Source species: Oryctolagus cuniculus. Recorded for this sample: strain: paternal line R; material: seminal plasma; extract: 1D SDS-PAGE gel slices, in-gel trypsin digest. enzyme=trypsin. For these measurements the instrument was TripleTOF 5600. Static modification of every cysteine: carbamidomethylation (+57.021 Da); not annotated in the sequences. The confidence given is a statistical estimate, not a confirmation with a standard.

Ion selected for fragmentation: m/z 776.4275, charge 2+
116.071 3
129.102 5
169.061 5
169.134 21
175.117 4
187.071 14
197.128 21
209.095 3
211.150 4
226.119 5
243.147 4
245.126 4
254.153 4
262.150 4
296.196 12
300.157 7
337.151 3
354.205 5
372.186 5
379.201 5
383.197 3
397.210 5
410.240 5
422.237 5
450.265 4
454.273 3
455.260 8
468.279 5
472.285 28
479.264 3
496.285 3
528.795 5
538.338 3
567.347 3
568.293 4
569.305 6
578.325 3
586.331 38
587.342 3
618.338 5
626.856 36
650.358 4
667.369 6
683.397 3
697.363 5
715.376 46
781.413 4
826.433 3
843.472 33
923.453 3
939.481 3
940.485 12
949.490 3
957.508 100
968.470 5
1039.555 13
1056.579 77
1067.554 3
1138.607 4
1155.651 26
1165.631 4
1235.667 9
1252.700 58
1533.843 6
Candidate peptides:
  EGLPVVNKENPISR	99%
Modified residues: none
Elemental formula: C67H114N20O22
Calculated monoisotopic mass: 1550.8417 Da
Precursor error: -0.8 ppm
Matched intensity: 88%
Stretches of unproven order: E1-G2, P11-I12
Marked peaks: 957.508 (y_8+), 1056.579 (y_9+), 1252.700 (y_11+), 715.376 (y_6+), 586.331 (y_5+), 626.856 (y_11++), 843.472 (y_7+), 472.285 (y_4+), 1155.651 (y_10+), 197.128 (int PV), 169.134 (int PV-CO), 187.071 (b_2+), 1039.555 (y_9-NH3+), 940.485 (y_8-NH3+), 296.196 (int PVV), 1235.667 (y_11-NH3+), 455.260 (y_4-NH3+), 300.157 (b_3+), 569.305 (y_5-NH3+), 468.279 (a_5+), 397.210 (b_4+), 422.237 (y_7++), 528.795 (y_9++), 697.363 (y_6-H2O+), 618.338 (y_11-NH3++), 169.061 (b_2-H2O+), 372.186 (int NKE), 410.240 (b_8-H2O++), 379.201 (b_4-H2O+), 175.117 (y_1+), 245.126 (y_2-NH3+), 243.147 (int NK), 1138.607 (y_10-NH3+), 262.150 (y_2+), 454.273 (y_4-H2O+), 496.285 (b_5+), 479.264 (y_8++), 683.397 (y_12++), 826.433 (y_7-NH3+), 538.338 (int PVVNK), 578.325 (y_10++), 949.490 (b_9-NH3+)